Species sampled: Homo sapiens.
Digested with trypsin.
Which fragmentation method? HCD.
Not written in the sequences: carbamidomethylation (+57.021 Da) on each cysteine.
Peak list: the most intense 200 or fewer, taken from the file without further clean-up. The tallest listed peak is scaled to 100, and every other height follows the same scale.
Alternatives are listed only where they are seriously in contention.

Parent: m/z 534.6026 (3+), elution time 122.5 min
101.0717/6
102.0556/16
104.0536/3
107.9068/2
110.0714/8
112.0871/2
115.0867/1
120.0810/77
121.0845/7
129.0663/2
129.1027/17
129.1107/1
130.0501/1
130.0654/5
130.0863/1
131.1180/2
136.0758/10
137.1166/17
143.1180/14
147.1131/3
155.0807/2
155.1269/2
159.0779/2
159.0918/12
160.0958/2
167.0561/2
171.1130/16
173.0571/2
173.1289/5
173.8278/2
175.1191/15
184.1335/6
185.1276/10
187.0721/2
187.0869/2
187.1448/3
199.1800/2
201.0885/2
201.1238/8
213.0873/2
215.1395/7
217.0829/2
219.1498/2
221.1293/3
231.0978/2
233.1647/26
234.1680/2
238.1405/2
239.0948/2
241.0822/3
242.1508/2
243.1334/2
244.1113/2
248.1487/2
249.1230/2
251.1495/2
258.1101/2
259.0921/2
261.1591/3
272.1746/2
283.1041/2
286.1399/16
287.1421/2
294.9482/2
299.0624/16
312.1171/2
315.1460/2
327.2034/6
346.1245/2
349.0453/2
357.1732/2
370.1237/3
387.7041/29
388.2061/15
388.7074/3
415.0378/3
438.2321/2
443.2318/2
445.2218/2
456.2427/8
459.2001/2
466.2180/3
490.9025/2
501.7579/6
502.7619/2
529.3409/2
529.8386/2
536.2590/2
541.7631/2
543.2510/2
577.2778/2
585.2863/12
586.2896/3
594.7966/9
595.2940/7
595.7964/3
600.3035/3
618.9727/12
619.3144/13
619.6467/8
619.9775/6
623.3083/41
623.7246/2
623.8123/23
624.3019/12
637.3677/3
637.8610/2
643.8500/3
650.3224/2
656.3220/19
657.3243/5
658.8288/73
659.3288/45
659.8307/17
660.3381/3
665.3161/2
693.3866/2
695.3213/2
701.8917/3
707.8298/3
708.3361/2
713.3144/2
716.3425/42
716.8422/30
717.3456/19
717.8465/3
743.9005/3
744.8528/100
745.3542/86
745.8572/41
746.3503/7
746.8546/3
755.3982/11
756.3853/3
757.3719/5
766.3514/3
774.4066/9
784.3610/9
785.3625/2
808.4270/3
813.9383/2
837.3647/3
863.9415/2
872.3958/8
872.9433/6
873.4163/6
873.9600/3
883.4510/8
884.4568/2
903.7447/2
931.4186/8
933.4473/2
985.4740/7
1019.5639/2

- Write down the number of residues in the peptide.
  Its length is 13 residues.

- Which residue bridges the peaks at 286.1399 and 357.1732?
  The distance between the peaks is 71.0333, which fits the residue mass of alanine (A), 71.0371.

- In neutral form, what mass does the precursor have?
  1600.786 Da; that is (m/z − 1.00728) times 3.

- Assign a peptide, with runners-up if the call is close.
  1. LGDAGWLDWQRER	99%

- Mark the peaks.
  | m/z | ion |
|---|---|
| 175.12 | y1 |
| 774.41 | y5 |
| 387.70 | y5^2+ |
| 445.22 | y6^2+ |
| 501.76 | y7^2+ |
| 594.80 | y8^2+ |
| 623.31 | y9^2+ |
| 658.83 | y10^2+ |
| 716.34 | y11^2+ |
| 744.85 | y12^2+ |
| 171.11 | b2 |
| 286.14 | b3 |
| 357.17 | b4 |
| 443.23 | y3-NH3 |
| 756.39 | y5-H2O |
| 757.37 | y5-NH3 |
| 872.40 | y6-NH3 |
| 707.83 | y11-NH3^2+ |
| 143.12 | a2 |
| 129.07 | AG internal |
| 159.08 | DA-CO internal |
| 173.06 | GD internal |
| 187.07 | DA internal |
| 315.15 | WQ internal |
| 101.07 | Q immonium |
| 102.06 | E immonium |
| 112.09 | R-NH3 immonium |
| 159.09 | W immonium |
| 160.10 | W immonium iso1 |
| 287.14 | b3 iso1 |
| 388.21 | y5^2+ iso1 |
| 388.71 | y5^2+ iso2 |
| 595.29 | y8^2+ iso1 |
| 595.80 | y8^2+ iso2 |
| 623.81 | y9^2+ iso1 |
| 659.33 | y10^2+ iso1 |
| 659.83 | y10^2+ iso2 |
| 660.34 | y10^2+ iso3 |
| 708.34 | y11-NH3^2+ iso1 |
| 716.84 | y11^2+ iso1 |
| 717.35 | y11^2+ iso2 |
| 717.85 | y11^2+ iso3 |
| 745.35 | y12^2+ iso1 |
| 745.86 | y12^2+ iso2 |

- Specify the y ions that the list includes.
  y1, y5, y6, y7, y8, y9, y10, y11 and y12.

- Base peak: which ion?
  Ion y12^2+ is the peak at m/z 744.8528: the last 12 residues (GDAGWLDWQRER), charge 2+.

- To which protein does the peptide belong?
  Rho GTPase-activating protein 6 (ARHGAP6, O43182), residues 942 to 954.